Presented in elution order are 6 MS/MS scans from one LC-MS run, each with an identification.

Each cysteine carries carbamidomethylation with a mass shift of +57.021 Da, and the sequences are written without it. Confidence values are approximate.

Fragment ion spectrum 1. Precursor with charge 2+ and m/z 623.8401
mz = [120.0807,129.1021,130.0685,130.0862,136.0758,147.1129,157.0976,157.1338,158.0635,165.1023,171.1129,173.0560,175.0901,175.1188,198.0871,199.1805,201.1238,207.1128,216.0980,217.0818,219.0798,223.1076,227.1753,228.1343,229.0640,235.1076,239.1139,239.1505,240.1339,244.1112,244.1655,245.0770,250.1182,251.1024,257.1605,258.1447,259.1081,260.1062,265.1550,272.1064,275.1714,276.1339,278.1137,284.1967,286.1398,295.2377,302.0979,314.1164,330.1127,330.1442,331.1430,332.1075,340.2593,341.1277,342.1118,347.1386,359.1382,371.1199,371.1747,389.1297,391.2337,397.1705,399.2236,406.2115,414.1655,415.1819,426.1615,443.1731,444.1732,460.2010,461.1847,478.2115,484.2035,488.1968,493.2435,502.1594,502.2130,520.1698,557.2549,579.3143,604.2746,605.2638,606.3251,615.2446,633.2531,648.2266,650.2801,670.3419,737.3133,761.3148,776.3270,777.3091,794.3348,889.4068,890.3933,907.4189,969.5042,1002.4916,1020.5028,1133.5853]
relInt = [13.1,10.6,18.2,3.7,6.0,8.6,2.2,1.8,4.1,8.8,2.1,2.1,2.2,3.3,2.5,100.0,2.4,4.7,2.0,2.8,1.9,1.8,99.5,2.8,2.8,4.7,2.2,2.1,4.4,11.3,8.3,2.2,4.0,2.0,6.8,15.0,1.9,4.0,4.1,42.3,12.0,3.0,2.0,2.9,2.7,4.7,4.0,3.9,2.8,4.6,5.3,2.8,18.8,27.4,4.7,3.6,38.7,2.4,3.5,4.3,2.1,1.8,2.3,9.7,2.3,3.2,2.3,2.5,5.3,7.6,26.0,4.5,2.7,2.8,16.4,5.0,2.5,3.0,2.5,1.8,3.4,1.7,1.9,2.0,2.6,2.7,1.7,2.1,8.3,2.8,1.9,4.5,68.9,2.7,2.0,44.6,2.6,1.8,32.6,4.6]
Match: LLLLGDESMQK, confident, 99%
Labelled peaks:
199.1805 a_2
227.1753 b_2
794.3348 y_7
907.4189 y_8
1020.5028 y_9
340.2593 b_3
493.2435 y_4
258.1447 y_2-NH3
275.1714 y_2
129.1021 y_1-H2O
406.2115 y_3
147.1129 y_1
737.3133 y_6
257.1605 y_2-H2O
1133.5853 y_10
777.3091 y_7-NH3
389.1297 internal GDES
260.1062 internal MQ
302.0979 internal GDE
130.0862 y_1-NH3
347.1386 internal SMQ
604.2746 y_5-H2O
415.1819 internal LGDE
284.1967 internal LLG
332.1075 internal DES
217.0818 internal ES
889.4068 y_8-H2O
286.1398 internal LGD
399.2236 internal LLGD
245.0770 internal DE
171.1129 internal LG
173.0560 internal GD
890.3933 y_8-NH3
776.3270 y_7-H2O
219.0798 internal SM
1002.4916 y_9-H2O
605.2638 y_5-NH3

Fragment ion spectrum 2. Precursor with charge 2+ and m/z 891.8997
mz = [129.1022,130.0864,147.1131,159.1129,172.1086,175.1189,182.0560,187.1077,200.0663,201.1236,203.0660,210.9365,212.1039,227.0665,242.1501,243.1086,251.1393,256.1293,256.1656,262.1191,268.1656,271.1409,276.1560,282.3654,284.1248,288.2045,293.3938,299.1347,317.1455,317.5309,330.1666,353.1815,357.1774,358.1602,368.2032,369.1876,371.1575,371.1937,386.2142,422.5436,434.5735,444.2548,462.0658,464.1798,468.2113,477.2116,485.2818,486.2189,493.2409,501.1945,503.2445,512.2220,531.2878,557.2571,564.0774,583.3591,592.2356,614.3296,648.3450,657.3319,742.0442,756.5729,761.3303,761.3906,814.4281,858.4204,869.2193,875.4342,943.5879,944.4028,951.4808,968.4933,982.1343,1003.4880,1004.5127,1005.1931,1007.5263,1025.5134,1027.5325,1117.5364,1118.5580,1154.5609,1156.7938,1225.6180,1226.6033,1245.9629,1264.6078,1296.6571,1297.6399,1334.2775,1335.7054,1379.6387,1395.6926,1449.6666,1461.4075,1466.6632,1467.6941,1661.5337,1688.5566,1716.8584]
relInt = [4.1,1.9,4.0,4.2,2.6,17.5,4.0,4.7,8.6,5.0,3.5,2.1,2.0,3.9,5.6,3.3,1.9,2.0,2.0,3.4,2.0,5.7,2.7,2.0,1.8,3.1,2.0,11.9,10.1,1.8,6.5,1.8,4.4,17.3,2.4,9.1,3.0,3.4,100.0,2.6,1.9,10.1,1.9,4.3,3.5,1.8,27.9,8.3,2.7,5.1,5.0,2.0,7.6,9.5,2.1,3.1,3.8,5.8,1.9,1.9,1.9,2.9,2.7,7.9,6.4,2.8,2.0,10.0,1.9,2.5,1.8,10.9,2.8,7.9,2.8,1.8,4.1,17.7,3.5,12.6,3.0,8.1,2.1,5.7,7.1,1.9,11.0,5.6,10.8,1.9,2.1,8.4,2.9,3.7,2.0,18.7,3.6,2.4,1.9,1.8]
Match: (carb)-SSVSDFNQNFEVPNR, fairly confident, 90%
Labelled peaks:
386.2142 y_3
485.2818 y_4
1466.6632 y_12
175.1189 y_1
1117.5364 y_9
299.1347 b_3-H2O
1264.6078 y_10
317.1455 b_3
875.4342 y_7
369.1876 y_3-NH3
200.0663 b_2-H2O
1379.6387 y_11
761.3906 y_6
1003.4880 y_8
614.3296 y_5
501.1945 b_5-H2O
187.1077 internal SV
464.1798 internal SDFN
159.1129 internal SV-CO
203.0660 internal SD
262.1191 internal FN
243.1086 internal NQ
493.2409 y_8-H2O++
368.2032 y_3-H2O
212.1039 internal PN

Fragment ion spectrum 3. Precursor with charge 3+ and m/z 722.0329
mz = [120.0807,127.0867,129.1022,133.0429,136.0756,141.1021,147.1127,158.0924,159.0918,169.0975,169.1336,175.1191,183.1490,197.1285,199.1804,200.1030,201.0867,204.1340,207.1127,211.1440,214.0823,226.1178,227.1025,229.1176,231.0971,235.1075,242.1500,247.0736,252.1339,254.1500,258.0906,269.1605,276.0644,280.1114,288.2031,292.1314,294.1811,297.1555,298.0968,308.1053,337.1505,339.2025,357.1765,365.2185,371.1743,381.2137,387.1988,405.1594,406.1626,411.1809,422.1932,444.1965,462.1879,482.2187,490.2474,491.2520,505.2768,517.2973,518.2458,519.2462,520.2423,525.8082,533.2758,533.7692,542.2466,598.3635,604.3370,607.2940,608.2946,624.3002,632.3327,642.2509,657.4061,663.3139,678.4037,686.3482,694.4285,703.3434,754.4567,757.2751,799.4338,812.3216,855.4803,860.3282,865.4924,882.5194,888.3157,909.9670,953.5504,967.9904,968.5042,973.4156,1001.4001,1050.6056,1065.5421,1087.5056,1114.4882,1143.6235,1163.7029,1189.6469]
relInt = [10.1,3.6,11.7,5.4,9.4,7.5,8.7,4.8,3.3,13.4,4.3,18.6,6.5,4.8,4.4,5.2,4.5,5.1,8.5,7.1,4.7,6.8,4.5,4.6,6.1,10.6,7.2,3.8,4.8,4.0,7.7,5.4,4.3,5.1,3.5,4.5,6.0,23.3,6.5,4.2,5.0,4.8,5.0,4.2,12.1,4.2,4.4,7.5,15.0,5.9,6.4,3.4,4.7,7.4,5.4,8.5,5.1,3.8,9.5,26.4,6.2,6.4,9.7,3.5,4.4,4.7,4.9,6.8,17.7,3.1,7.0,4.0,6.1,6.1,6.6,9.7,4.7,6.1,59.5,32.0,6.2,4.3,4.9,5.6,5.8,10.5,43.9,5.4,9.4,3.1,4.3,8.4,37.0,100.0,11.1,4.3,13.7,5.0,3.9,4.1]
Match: HCLACDMLIPAQPQLLQR, confident, 99%
Labelled peaks:
1050.6056 y_9
754.4567 y_6
888.3157 b_7
1001.4001 b_8
757.2751 b_6
297.1555 internal PAQ
175.1191 y_1
1114.4882 b_9
169.0975 internal PA
882.5194 y_7
953.5504 y_8
141.1021 internal PA-CO
482.2187 b_4
242.1500 internal QL
211.1440 internal IP
226.1178 internal QP
183.1490 internal IP-CO
298.0968 b_2
525.8082 y_9++
657.4061 y_5
411.1809 b_3
865.4924 y_7-NH3
133.0429 Imm-C(cam)
200.1030 internal AQ
158.0924 y_1-NH3
339.2025 internal PQL
276.0644 internal CD
642.2509 b_5
517.2973 y_9-NH3++
247.0736 internal DM

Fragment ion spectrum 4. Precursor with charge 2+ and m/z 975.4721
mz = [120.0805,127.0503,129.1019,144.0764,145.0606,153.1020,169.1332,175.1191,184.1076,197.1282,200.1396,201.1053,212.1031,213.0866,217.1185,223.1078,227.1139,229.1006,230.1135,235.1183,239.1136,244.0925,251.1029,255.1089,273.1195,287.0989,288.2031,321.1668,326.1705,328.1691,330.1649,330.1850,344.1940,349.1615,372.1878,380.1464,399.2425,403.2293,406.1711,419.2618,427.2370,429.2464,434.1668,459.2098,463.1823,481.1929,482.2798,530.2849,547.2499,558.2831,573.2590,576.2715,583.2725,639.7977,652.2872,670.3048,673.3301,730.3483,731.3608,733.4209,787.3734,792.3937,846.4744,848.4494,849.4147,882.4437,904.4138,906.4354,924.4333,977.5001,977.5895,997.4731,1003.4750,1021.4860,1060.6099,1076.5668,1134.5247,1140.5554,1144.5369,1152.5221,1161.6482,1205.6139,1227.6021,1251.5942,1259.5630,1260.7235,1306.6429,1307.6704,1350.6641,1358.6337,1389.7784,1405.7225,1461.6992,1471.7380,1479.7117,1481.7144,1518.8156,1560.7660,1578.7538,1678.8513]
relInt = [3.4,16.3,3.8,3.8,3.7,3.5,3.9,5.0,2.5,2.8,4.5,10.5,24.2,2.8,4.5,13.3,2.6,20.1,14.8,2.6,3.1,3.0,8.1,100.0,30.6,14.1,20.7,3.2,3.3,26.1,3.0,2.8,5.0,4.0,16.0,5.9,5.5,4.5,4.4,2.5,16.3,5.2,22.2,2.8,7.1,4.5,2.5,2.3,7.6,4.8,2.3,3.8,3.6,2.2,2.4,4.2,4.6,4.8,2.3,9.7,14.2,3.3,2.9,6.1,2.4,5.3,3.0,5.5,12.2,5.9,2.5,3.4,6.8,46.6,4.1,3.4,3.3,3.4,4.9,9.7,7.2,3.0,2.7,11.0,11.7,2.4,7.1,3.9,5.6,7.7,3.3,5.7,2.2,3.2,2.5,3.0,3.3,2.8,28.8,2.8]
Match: (carb)-TQVPMVVMPHGGPHSSFV, confident, 99%
Labelled peaks:
255.1089 b_2-H2O
1021.4860 y_10
273.1195 b_2
1578.7538 y_15
328.1691 internal VPM
212.1031 internal GGP
229.1006 internal PM
427.2370 internal VPMV
372.1878 b_3
787.3734 y_8
924.4333 y_9
1251.5942 y_12
201.1053 internal PM-CO
1152.5221 y_11
1003.4750 y_10-H2O
1350.6641 y_13
344.1940 a_3
730.3483 y_7
673.3301 y_6
349.1615 internal PHGG
169.1332 internal VP-CO
145.0606 b_1
583.2725 internal PHGGPH
120.0805 Imm-F
1134.5247 y_11-H2O
1481.7144 y_14
197.1282 internal VP
330.1850 internal MVV
235.1183 internal PH

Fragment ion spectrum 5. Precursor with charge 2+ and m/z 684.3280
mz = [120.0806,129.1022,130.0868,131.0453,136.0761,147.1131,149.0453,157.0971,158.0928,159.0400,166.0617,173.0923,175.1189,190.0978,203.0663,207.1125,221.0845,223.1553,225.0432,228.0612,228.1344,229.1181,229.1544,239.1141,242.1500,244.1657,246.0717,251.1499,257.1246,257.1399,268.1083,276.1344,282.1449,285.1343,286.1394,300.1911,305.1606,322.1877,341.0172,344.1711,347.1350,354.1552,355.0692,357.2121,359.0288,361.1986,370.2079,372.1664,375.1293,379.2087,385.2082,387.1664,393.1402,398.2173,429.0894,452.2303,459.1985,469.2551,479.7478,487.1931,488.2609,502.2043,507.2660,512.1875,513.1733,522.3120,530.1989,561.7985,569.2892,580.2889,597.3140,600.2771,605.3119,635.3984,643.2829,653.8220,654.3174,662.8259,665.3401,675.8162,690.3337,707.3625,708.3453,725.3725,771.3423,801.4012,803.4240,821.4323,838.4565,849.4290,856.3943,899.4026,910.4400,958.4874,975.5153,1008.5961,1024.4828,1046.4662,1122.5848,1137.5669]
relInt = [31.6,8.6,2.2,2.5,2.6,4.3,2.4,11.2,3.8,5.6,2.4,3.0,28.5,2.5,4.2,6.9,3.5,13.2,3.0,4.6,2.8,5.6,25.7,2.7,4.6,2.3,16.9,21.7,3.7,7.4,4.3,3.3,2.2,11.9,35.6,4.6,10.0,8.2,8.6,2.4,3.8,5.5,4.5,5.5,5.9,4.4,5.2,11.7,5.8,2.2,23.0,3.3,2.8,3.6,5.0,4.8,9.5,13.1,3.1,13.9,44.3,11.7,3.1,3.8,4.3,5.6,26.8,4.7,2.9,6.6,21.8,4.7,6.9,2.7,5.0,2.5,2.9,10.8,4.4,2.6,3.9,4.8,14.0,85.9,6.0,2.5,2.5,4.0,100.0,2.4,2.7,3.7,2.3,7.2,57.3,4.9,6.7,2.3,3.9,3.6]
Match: (carb)-DSFHLQQFFR, confident, 99%
Labelled peaks:
838.4565 y_6
725.3725 y_5
975.5153 y_7
488.2609 y_7++
120.0806 Imm-F
175.1189 y_1
530.1989 b_4
597.3140 y_4
251.1499 internal HL
246.0717 b_2
708.3453 y_5-NH3
223.1553 internal HL-CO
469.2551 y_3
285.1343 internal FH
502.2043 a_4
372.1664 internal SFH
305.1606 y_2-NH3
322.1877 y_2
257.1399 internal FH-CO
958.4874 y_7-NH3
605.3119 y_9++
580.2889 y_4-NH3
771.3423 b_6
375.1293 b_3-H2O
159.0400 b_1
354.1552 internal SFH-H2O
370.2079 internal LQQ
643.2829 b_5
452.2303 y_3-NH3
561.7985 y_8++
228.0612 b_2-H2O
242.1500 internal LQ
821.4323 y_6-NH3
1122.5848 y_8
158.0928 y_1-NH3
512.1875 b_4-H2O
899.4026 b_7
257.1246 internal QQ
398.2173 internal FHL
276.1344 internal QF
479.7478 y_7-NH3++
507.2660 internal HLQQ
393.1402 b_3
675.8162 precursor-NH3++
131.0453 a_1
1046.4662 b_8
379.2087 internal HLQ

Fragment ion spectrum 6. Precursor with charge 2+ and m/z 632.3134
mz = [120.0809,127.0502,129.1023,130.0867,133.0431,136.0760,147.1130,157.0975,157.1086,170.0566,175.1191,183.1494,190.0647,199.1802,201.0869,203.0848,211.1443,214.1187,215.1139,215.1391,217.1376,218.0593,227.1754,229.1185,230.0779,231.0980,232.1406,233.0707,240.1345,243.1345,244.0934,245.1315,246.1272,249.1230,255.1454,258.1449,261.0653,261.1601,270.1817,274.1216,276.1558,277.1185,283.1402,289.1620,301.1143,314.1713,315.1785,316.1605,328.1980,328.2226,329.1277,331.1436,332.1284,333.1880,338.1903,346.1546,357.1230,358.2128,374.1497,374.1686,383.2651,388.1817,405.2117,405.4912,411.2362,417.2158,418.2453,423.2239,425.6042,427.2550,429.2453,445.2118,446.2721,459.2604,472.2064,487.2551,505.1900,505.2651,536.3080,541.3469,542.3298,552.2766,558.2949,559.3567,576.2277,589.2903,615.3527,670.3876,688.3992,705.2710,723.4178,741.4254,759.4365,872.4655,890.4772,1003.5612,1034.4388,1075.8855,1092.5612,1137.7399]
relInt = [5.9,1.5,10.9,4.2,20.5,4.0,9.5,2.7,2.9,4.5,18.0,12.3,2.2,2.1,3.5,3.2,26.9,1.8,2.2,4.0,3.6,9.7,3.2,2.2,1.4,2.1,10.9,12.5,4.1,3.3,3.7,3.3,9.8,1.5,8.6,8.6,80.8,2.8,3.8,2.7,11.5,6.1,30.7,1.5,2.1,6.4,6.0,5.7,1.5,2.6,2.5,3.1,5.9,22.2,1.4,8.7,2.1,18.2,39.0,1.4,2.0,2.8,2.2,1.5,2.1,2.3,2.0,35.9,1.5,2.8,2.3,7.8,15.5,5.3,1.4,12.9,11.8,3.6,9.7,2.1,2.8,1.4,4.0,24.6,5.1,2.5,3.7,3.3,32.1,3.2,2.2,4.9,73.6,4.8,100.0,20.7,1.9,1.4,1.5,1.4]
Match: (carb)-GCIMAELLTGR, confident, 99%
Labelled peaks:
890.4772 y_8
261.0653 b_2
759.4365 y_7
374.1497 b_3
688.3992 y_6
559.3567 y_5
333.1880 y_3
1003.5612 y_9
133.0431 Imm-C(cam)
175.1191 y_1
446.2721 y_4
233.0707 a_2
505.1900 b_4
232.1406 y_2
246.1272 internal CI-CO
346.1546 a_3
445.2118 internal IMAE
314.1713 internal AEL
315.1785 y_3-H2O
332.1284 internal MAE
316.1605 y_3-NH3
576.2277 b_5
741.4254 y_7-H2O
872.4655 y_8-H2O
215.1391 internal LT
217.1376 internal IM-CO
201.0869 internal AE
243.1345 internal EL
670.3876 y_6-H2O
245.1315 internal IM
203.0848 internal MA
227.1754 internal LL
705.2710 b_6
157.1086 y_1-H2O
542.3298 y_5-NH3
427.2550 internal AELL
274.1216 internal CI
328.2226 internal LLT
429.2453 y_4-NH3
215.1139 y_2-NH3
541.3469 y_5-H2O
199.1802 internal LL-CO

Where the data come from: The sample was sourced from Homo sapiens. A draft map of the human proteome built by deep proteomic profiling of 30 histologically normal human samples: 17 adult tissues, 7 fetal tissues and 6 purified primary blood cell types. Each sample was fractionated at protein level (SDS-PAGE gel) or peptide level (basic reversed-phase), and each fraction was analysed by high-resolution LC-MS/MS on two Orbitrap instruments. The peptide ions were fragmented by HCD.